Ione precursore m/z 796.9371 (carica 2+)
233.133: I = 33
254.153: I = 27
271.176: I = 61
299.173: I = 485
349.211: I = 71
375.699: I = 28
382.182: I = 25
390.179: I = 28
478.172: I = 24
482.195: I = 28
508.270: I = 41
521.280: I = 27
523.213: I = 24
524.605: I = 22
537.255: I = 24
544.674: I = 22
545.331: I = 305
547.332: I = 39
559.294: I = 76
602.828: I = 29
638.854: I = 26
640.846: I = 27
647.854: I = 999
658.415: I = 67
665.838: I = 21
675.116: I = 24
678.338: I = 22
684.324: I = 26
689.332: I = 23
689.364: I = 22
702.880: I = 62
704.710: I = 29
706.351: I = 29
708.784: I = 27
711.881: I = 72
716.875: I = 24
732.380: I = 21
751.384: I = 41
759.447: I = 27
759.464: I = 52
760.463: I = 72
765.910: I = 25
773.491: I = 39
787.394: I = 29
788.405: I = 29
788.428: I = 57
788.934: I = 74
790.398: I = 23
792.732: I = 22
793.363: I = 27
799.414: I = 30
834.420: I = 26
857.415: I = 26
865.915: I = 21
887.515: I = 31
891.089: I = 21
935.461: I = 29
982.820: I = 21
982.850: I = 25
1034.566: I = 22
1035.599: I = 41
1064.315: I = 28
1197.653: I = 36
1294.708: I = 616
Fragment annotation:
y3	349.21
y5	545.33
y6	658.42
y7	759.46
y8	887.52
y10	1197.65
y11	1294.71
y11++	647.85
y12++	711.88
b2	299.17
b4	559.29
b5	706.35
b6	834.42
b7	935.46
y11-H2O++	638.85
y12-H2O++	702.88
b5-NH3	689.33
a2	271.18
p-NH3++	788.43
p-NH3++ isotope	788.93
Peptide call: [Carbamidomethyl]-LQPYFQTLPVTTK [good]
PTMs: carbamidomethylation on the N-terminus
Elemental formula: C75H117N17O21
Mass error: -0.8 ppm
Share of listed intensity explained: 72%
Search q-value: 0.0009
Source protein: Bactericidal permeability-increasing protein (BPI, P17453)
Residues: 212-224
Protein's organism: Bos taurus
Precursor neutral mass: 1591.860 Da
Residues whose order the peaks leave open: P9-V10, T11-K13

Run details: The sample was sourced from Bos taurus. The protease here was trypsin. Spectra were acquired on timsTOF Pro.